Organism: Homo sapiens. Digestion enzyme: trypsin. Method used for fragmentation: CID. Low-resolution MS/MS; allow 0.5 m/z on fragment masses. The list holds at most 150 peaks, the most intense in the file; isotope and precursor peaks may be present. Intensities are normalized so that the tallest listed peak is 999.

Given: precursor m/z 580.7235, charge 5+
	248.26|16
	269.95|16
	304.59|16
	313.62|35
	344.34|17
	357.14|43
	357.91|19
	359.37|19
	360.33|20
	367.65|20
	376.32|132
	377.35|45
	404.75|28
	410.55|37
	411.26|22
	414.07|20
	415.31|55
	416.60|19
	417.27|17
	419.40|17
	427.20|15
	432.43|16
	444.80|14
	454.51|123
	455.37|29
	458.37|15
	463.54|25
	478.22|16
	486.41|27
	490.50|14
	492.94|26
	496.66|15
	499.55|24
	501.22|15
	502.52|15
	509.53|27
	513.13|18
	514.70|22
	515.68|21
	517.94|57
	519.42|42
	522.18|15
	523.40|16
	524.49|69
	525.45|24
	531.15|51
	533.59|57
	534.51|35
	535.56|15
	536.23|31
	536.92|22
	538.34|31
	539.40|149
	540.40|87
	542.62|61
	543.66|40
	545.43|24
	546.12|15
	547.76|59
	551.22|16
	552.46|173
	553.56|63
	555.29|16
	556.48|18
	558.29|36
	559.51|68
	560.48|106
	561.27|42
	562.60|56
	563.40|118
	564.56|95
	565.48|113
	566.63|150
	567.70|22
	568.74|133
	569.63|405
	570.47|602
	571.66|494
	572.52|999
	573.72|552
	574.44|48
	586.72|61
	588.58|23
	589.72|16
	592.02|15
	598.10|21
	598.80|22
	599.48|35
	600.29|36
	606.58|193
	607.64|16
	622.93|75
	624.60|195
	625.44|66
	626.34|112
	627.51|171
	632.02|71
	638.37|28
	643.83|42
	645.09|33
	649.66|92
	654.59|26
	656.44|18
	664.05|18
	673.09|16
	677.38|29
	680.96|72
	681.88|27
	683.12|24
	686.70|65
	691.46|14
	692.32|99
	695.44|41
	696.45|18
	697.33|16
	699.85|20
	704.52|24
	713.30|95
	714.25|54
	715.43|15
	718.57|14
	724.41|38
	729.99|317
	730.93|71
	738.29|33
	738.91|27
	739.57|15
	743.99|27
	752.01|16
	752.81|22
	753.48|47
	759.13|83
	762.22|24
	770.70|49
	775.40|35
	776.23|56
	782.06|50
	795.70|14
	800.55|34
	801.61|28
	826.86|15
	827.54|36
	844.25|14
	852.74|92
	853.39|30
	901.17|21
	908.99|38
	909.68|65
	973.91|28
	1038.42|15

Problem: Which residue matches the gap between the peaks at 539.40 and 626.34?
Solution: The separation is 86.94, consistent with serine (S) at residue mass 87.03.

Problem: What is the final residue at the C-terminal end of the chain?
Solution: The residue is lysine (K).

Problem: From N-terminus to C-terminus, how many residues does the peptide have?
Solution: The peptide is 19 residues long.

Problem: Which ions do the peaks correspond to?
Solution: 376.32 y1, 539.40 y2, 626.34 y3, 624.60 b7 2+, 852.74 b11 2+, 713.30 y4 or y10 2+, 377.35 y1 13C

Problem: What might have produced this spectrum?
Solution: (+229.16)-SK(+229.16)ELTTEIDNNIEQISSYK(+229.16)
Estimated confidence: firm

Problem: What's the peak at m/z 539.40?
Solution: For m/z 539.40, the assignment is y2: the last 2 residues (YK), charge 1+.

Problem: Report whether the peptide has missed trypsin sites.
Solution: The peptide has 1, after K2.

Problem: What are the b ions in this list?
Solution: b7 and b11.

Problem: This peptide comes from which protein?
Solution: Keratin, type I cytoskeletal 10 (KRT10, P13645), residues 344 to 362.